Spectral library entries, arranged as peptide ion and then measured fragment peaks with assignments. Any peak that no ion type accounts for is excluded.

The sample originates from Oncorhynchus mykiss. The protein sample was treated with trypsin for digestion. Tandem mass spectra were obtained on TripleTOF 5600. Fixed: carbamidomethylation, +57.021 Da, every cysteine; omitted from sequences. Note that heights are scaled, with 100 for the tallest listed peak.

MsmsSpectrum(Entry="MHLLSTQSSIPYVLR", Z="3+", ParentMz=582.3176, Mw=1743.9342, ms2=[(647.387,100.0,"y5"),(967.472,13.9,"b9-H2O"),(934.542,11.5,"y8"),(382.191,9.8,"b3"),(550.334,8.6,"y4"),(760.461,7.7,"y6"),(683.351,7.6,"b6"),(495.279,6.7,"b4"),(811.411,5.8,"b7"),(665.350,5.7,"b6-H2O"),(793.404,5.7,"b7-H2O"),(1080.547,5.7,"b10-H2O"),(968.460,4.8,"b9-NH3"),(564.297,4.1,"b5-H2O"),(387.276,3.9,"y3"),(360.190,3.8,"internal PYV"),(985.462,3.8,"b9")])
Certainty: 0.99

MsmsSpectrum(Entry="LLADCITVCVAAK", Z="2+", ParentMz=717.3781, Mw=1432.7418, ms2=[(1207.579,100.0,"y11"),(748.401,98.4,"y7"),(1136.553,65.2,"y10"),(1021.519,46.0,"y9"),(227.176,45.1,"b2"),(548.285,35.2,"y5"),(861.489,31.0,"y8"),(647.361,27.1,"y6"),(289.187,18.8,"y3"),(276.066,13.5,"internal DC"),(260.105,13.5,"internal VC"),(388.256,12.7,"y4"),(413.237,9.7,"b4"),(298.211,9.4,"b3"),(218.152,8.1,"y2"),(331.145,7.2,"internal CVA"),(604.291,6.3,"y11++"),(573.267,5.4,"b5"),(402.182,4.4,"internal CVAA"),(1118.514,2.7,"y10-H2O"),(868.443,2.7,"b8-H2O")])
Certainty: 0.99